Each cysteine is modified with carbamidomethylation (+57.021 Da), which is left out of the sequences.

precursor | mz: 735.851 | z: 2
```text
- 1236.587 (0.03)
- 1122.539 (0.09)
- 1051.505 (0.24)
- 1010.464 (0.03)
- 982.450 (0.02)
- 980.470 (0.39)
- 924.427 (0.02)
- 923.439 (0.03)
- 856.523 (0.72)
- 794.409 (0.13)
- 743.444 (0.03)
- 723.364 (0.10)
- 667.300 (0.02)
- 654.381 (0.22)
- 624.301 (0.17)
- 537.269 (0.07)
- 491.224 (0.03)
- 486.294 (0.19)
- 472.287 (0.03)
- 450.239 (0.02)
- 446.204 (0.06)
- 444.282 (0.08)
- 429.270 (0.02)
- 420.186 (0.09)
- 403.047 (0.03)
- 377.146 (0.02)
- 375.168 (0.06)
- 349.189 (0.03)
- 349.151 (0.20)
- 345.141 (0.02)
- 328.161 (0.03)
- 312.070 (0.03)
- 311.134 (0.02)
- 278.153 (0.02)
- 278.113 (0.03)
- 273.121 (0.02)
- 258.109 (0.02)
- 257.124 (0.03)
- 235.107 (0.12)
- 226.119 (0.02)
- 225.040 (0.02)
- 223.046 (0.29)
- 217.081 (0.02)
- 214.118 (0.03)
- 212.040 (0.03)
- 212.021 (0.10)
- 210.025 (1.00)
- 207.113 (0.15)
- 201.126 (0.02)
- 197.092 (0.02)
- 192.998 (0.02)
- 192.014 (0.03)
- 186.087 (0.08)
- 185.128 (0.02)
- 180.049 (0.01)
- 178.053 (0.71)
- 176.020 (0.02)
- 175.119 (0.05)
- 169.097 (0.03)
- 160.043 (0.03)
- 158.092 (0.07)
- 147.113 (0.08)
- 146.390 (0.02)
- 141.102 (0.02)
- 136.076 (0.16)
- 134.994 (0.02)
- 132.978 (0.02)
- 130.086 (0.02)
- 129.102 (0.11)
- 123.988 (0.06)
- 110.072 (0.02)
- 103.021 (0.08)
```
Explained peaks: {"y1 +K": 147.113, "y2 +M": 278.153, "y3 +A": 349.189, "y4 +T": 450.239, "y5 +S": 537.269, "y6 +S": 624.301, "y7 +V": 723.364, "y8 +A": 794.409, "y9 +E": 923.439, "y10 +G": 980.470, "y11 +A": 1051.505, "y12 +A": 1122.539, "y13 +N": 1236.587, "b2 +AY": 235.107, "b3 +N": 349.151, "b4 +A": 420.186, "b5 +A": 491.224, "y1-18": 129.102, "y1-17": 130.086, "a2": 207.113, "internal NAA": 257.124, "internal AGE": 258.109, "imm Y": 136.076}
Likeliest peptide: AYNAAGEAVSSTAMK (almost certain, 99%)
Modified residues: none; Formula: C61H99N17O23S; Theoretical neutral mass: 1469.6820 Da; Bond coverage: 13 of 14; Source protein: Titin (sls, Q9I7U4); Location: 2565-2579; Measured neutral mass: 1469.687 Da; Stretches of unproven order: A1-Y2

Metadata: Sample from Drosophila melanogaster. Recorded for this sample: material: whole larvae lysate; extract: anti-Myc immunoprecipitation. The proteins had been digested by trypsin. MS/MS acquired on Q Exactive.